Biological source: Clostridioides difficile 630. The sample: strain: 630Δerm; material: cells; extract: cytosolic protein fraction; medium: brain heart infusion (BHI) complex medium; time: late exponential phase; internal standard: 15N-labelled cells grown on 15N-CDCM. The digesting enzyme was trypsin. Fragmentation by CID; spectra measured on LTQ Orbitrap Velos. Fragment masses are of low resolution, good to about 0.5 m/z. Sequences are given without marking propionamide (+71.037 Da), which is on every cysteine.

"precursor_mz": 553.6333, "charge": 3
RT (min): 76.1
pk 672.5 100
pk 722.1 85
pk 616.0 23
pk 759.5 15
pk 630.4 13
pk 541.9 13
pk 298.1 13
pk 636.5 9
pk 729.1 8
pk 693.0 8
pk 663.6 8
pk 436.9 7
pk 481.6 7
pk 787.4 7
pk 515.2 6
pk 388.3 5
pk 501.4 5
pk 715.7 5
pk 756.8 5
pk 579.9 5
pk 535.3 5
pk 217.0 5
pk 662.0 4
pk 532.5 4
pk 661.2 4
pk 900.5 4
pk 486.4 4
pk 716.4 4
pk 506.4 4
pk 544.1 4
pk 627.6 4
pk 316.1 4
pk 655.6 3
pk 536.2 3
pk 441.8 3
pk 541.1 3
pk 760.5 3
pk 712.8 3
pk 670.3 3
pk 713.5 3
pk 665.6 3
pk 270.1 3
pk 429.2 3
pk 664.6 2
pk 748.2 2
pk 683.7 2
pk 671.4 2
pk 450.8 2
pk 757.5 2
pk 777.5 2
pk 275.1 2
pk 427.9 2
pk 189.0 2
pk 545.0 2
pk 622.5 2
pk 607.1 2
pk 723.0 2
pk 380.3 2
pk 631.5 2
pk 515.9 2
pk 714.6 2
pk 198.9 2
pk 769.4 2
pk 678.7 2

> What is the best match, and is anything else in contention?
DTVLDKDIEELIQK (99%)

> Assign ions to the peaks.
672.5 y11²⁺, 722.1 y12²⁺, 616.0 y10²⁺, 759.5 y6, 630.4 y5, 298.1 b3-H2O, 636.5 b11²⁺, 436.9 y7²⁺, 787.4 b7, 388.3 y3, 501.4 y4, 579.9 b10²⁺, 217.0 b2, 900.5 b8, 316.1 b3, 760.5 y6 isotope, 429.2 b4, 450.8 b8²⁺, 631.5 y5 isotope

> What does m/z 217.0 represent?
The annotation at m/z 217.0 is b2, which stands for the first 2 residues (DT), charge 1+.